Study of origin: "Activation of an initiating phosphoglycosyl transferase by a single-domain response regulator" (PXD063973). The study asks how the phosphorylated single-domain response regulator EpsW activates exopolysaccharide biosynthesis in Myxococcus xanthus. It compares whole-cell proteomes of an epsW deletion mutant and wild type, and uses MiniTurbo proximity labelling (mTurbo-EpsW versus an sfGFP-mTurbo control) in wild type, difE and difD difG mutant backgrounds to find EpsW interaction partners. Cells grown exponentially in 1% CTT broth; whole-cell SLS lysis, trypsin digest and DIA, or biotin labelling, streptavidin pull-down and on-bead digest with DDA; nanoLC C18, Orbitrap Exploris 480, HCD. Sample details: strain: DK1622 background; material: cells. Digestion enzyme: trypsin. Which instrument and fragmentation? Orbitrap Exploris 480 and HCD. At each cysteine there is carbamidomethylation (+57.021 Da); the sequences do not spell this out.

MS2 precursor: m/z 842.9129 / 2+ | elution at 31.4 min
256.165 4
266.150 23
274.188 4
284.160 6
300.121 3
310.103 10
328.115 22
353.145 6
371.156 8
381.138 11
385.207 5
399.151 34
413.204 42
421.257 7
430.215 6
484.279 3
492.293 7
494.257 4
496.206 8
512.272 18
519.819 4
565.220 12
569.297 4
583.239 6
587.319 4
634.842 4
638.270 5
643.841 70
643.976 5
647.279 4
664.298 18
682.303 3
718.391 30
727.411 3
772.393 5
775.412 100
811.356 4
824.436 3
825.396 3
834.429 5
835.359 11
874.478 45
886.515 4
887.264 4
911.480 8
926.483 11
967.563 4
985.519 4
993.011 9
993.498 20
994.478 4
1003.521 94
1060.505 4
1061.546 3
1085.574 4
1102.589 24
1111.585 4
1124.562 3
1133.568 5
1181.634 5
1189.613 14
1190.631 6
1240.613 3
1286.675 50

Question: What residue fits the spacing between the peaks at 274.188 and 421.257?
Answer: The gap equals 147.069 and corresponds to phenylalanine (F), which has a residue mass of 147.068.

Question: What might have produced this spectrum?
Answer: (pyro)-QDTAPSVEVGPEAFVR, almost certain

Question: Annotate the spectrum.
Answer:
internal-PSV-H2O	266.150
y(2)	274.188
internal-PSV	284.160
a(3)	300.121
b(3)-H2O	310.103
b(3)	328.115
a(4)	371.156
b(4)-H2O	381.138
internal-VEVG	385.207
b(4)	399.151
internal-PSVE	413.204
y(3)	421.257
y(4)	492.293
b(5)	496.206
internal-PSVEV	512.272
b(6)-H2O	565.220
internal-PSVEVG	569.297
b(6)	583.239
y(12)-H2O^2	634.842
y(12)^2	643.841
b(7)-H2O	664.298
b(7)	682.303
y(6)	718.391
y(7)	775.412
b(8)	811.356
y(8)	874.478
y(9)-H2O	985.519
y(9)	1003.521
y(10)-NH3	1085.574
y(10)	1102.589
y(11)	1189.613
y(12)	1286.675